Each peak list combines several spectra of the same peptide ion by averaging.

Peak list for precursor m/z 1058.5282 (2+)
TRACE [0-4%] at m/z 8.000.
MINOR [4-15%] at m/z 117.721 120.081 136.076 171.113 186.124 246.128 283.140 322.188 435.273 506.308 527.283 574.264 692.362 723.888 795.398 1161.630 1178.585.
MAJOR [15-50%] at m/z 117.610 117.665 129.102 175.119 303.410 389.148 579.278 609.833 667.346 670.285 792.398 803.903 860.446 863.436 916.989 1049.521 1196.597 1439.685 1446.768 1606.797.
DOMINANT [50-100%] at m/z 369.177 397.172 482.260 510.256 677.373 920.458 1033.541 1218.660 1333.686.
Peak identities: imm(F) (120.08), int LG (171.11), y1 (175.12), int GK (186.12), y2 (322.19), a4 (369.18), int C(cam)LD (389.15), b4 (397.17), y3 (435.27), a5 (482.26), y4 (506.31), b5 (510.26), y12^2+ (609.83), y13^2+ (667.35), b6 (670.29), y6 (677.37), y14^2+ (723.89), y7 (792.40), y15^2+ (803.90), y16^2+ (860.45), y8 (863.44), y17^2+ (916.99), y9 (920.46), y10 (1033.54), precursor-18^2+ (1049.52), y11 (1161.63), b11-18 (1178.59), b11 (1196.60), y12 (1218.66), y13 (1333.69), b14 (1439.69), y14 (1446.77), y15 (1606.80)
Ranked matches:
1. Q(pyro)GDLIC(cam)LDGKLGADGNALFR - 0.99
PTMs: cyclisation to pyroglutamate on Q1 and carbamidomethylation on C6
Monoisotopic mass: 2115.0419 Da
Matched intensity: 87%
Order not shown by the fragments: Q1-D3, G15-N16

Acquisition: Species sampled: Escherichia coli. Fragmentation mode: HCD.